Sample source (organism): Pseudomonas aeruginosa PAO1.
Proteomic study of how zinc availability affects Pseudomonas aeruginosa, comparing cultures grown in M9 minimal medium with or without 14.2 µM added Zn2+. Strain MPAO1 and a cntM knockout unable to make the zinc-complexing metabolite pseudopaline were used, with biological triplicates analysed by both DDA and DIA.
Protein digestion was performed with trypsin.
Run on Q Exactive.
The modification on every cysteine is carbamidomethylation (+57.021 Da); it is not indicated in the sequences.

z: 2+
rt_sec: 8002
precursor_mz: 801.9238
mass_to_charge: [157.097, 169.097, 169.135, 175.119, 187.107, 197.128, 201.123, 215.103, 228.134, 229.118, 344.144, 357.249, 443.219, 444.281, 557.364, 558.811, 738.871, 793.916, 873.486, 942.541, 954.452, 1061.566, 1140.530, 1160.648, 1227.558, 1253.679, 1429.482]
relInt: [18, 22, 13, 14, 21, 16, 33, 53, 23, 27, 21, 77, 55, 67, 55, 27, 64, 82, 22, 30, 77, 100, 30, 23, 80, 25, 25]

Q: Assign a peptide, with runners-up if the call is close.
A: VDIDVSTCGVISPLK (confident, 99%)

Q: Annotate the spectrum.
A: 1061.566 y10; 357.249 y3; 444.281 y4; 557.364 y5; 443.219 b4; 215.103 b2; 201.123 int(IS); 229.118 int(DI); 1160.648 y11; 873.486 y8; 187.107 a2; 344.144 int(DID); 157.097 int(GV)